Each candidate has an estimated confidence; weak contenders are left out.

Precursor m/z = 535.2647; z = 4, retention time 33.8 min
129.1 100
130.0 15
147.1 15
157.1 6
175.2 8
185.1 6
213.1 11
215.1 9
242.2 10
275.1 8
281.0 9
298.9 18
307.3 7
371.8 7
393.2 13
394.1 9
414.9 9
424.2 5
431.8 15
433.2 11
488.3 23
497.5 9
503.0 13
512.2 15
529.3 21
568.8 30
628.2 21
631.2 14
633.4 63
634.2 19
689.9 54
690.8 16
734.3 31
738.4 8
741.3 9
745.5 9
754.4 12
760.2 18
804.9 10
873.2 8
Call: KGESQTEIEITREEDFAR
Match confidence: 90%
Calculated mass: 2137.0287 Da; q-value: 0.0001
Peak identities: 633.4 y10(2+) | 689.9 y11(2+) | 568.8 y9(2+) | 760.2 b7 | 512.2 b5-18 or y8(2+) | 631.2 b6 | 393.2 y3 | 754.4 y12(2+) | 804.9 y13(2+) | 745.5 y12-18(2+) | 175.2 y1 | 157.1 y1-18

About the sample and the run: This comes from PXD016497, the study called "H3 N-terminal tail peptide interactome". Source species: Xenopus laevis. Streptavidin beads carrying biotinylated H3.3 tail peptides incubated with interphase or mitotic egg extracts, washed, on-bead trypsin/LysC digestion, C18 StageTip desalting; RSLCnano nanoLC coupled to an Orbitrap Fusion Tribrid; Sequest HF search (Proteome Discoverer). Conditions of this sample: material: egg extract; extract: biotinylated H3.3 N-terminal tail peptide pull-down, streptavidin beads. Proteins were subjected to digestion with trypsin. The peptide ions were fragmented by HCD. Expect fragment mass errors of up to 0.5 m/z.